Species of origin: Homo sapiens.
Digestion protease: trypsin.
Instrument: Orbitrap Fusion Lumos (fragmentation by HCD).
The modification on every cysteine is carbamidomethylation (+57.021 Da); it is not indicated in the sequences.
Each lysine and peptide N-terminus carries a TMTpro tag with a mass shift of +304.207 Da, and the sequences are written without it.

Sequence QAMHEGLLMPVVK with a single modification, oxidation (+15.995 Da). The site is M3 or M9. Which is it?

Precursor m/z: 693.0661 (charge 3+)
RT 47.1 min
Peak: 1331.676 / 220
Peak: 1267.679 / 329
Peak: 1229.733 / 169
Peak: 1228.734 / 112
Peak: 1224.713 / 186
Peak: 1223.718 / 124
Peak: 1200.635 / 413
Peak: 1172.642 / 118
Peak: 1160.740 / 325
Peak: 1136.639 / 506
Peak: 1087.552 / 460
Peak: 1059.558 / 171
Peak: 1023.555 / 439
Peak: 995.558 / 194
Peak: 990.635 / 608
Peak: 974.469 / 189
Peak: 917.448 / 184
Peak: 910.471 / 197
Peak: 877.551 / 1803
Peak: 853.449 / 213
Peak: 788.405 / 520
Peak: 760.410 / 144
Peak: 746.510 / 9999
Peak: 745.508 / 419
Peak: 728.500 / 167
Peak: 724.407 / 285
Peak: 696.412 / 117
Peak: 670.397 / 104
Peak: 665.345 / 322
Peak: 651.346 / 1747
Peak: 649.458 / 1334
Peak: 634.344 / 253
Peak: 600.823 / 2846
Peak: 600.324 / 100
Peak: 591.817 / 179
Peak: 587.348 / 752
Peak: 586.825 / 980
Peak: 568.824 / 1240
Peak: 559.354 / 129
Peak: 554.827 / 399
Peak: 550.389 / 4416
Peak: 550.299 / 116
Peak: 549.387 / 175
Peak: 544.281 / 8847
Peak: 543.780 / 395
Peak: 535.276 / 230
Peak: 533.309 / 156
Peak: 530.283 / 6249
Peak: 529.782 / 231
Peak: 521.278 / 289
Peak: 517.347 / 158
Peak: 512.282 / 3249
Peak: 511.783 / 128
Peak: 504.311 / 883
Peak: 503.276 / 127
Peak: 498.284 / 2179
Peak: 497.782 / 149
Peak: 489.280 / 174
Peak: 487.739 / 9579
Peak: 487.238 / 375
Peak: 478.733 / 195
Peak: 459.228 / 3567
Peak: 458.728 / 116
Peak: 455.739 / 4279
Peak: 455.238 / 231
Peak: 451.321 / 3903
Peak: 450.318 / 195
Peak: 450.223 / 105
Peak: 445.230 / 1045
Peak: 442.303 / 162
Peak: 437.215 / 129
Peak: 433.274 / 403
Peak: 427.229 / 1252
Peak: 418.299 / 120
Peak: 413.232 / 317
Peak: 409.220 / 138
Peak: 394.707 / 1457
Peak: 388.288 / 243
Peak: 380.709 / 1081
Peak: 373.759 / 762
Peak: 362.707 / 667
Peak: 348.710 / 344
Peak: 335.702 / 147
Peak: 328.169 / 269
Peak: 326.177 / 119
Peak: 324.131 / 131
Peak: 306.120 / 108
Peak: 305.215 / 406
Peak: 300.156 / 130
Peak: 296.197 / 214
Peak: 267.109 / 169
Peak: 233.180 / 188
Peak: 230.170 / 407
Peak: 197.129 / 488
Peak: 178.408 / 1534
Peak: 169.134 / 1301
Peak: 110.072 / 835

On the basis of b5++ at 459.228, b6++ at 487.739 and b7++ at 544.281, the site that fits is M3, not M9. The answer is M3, corresponding to QAM[+15.9949]HEGLLMPVVK.

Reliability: near certain, 99%
Fragment ions: 746.510: y4, 487.739: b6++, 544.281: b7++, 550.389: y2, 451.321: y1, 459.228: b5++, 600.823: b8++, 877.551: y5, 651.346: b3, 394.707: b4++, 649.458: y3, 169.134: internal-PV-CO, 504.311: b2, 110.072: immonium H, 373.759: y4++, 587.348: b3-CH4SO, 990.635: y6, 788.405: b4, 1136.639: b8-CH4SO, 197.129: internal-PV, 1087.552: b7, 1023.555: b7-CH4SO, 1200.635: b8, 305.215: intact tag, 433.274: b1, 1267.679: b9-CH4SO, 1160.740: y8, 724.407: b4-CH4SO, 328.169: internal-MPV, 535.276: b7-H2O++, 1331.676: b9, 296.197: internal-PVV, 853.449: b5-CH4SO, 910.471: b6-CH4SO, 478.733: b6-H2O++, 974.469: b6, 917.448: b5, 591.817: b8-H2O++, 1059.558: a7, 267.109: internal-HE, 728.500: y4-H2O, 760.410: a4, 324.131: internal-HEG, 300.156: internal-EGL, 437.215: internal-HEGL, 1172.642: a8, 306.120: internal-HEG-H2O, 450.223: b5-H2O++